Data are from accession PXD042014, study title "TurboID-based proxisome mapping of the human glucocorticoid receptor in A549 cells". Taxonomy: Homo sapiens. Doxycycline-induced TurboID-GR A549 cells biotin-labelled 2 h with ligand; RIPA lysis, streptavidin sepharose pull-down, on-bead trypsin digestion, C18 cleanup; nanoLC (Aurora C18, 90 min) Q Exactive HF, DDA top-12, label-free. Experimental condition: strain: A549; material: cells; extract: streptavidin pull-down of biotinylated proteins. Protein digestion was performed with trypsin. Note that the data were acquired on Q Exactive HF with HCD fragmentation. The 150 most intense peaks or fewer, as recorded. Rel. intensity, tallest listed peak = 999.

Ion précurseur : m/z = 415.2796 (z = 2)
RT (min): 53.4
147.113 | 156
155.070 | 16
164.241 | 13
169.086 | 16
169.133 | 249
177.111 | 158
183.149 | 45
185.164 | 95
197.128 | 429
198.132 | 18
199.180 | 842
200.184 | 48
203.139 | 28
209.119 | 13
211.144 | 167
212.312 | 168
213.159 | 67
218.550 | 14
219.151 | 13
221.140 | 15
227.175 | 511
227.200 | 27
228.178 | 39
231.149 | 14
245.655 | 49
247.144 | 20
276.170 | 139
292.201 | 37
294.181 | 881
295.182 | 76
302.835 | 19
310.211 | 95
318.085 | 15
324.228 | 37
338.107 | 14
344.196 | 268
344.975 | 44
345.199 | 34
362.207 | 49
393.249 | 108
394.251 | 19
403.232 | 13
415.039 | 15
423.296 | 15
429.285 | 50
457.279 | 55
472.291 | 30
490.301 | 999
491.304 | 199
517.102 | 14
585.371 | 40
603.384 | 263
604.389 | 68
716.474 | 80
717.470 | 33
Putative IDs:
* ILIPVFK | 99%
Elemental formula: C43H72N8O8
Monoisotopic mass: 828.5473 Da
Protein: ATP-citrate synthase (ACLY, P53396)
Protein positions: 548-554
Organism: Homo sapiens
Peptide ends: one end was not made by the enzyme
Residues whose order the peaks leave open: none
Matched peaks: 147.113 (y1) | 294.181 (y2) | 393.249 (y3) | 490.301 (y4) | 245.655 (y4 2+) | 603.384 (y5) | 716.474 (y6) | 227.175 (b2) | 276.170 (y2-H2O) | 472.291 (y4-H2O) | 199.180 (a2) | 169.133 (PV-CO internal) | 183.149 (IP-CO internal) | 197.128 (PV internal) | 211.144 (IP internal) | 219.151 (VF-CO internal) | 247.144 (VF internal) | 310.211 (IPV internal) | 324.228 (LIP internal) | 344.196 (PVF internal) | 423.296 (LIPV internal) | 457.279 (IPVF internal) | 198.132 (PV internal isotope) | 200.184 (a2 isotope) | 228.178 (b2 isotope) | 295.182 (y2 isotope) | 345.199 (PVF internal isotope) | 394.251 (y3 isotope) | 491.304 (y4 isotope) | 604.389 (y5 isotope)